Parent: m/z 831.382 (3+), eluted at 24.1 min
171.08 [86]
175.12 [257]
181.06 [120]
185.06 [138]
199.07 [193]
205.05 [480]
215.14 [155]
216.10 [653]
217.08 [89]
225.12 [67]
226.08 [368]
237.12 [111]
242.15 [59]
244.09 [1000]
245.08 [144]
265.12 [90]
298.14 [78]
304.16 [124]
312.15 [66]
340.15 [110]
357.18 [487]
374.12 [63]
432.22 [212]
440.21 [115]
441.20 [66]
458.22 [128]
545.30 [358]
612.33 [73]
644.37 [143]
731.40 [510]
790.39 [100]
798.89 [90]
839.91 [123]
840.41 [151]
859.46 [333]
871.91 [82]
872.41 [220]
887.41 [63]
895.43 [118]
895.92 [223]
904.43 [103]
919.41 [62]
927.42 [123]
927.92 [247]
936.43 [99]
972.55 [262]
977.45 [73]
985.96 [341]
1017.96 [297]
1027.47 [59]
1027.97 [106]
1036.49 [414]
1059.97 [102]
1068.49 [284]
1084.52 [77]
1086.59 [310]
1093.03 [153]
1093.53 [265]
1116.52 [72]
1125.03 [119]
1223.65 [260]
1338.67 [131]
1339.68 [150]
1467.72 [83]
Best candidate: NELTYQM[+15.9949]EQ[+0.9840]DHNLQSVLQER - probable, 90%; else NELTYQ[+0.9840]M[+15.9949]EQDHNLQSVLQER - outside chance, 5%
Share of listed intensity explained: 81%
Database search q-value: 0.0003
Protein match: ATP-dependent RNA helicase A (Dhx9, O70133)
Taxon: Mus musculus
Fragment matches (first sequence):
y1 175.12
y2 304.16
y3 432.22
y4 545.30
y5 644.37
y6 731.40
y7 859.46
y8 972.55
y9 1086.59
y10 1223.65
y10++ 612.33
y11 1338.67
y12 1467.72
y13++ 798.89
y14++ 872.41
y15++ 936.43
y16++ 1017.96
y17++ 1068.49
y18++ 1125.03
b2 244.09
b3 357.18
b4 458.22
y14-CH4SO++ 840.41
y15-CH4SO++ 904.43
y15-H2O++ 927.42
y15-NH3++ 927.92
y16-CH4SO++ 985.96
y17-CH4SO++ 1036.49
y17-NH3++ 1059.97
y18-CH4SO++ 1093.03
y18-NH3++ 1116.52
b2-H2O 226.08
b3-NH3 340.15
b4-H2O 440.21
b4-NH3 441.20
a2 216.10
int LT 215.14
int Q[+0.9840]D-CO 217.08
int TY-CO 237.12
int LQ 242.15
int Q[+0.9840]D 245.08
int TY 265.12
int EQ[+0.9840]D 374.12
y18-CH4SO++ iso1 1093.53
y11 iso1 1339.68

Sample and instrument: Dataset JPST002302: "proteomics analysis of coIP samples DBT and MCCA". The sample was obtained from Mus musculus. Sample details: treatment: anti-MCCA antibody pull-down. The digest was prepared with trypsin. The spectra come from Q Exactive, and fragmentation was by HCD.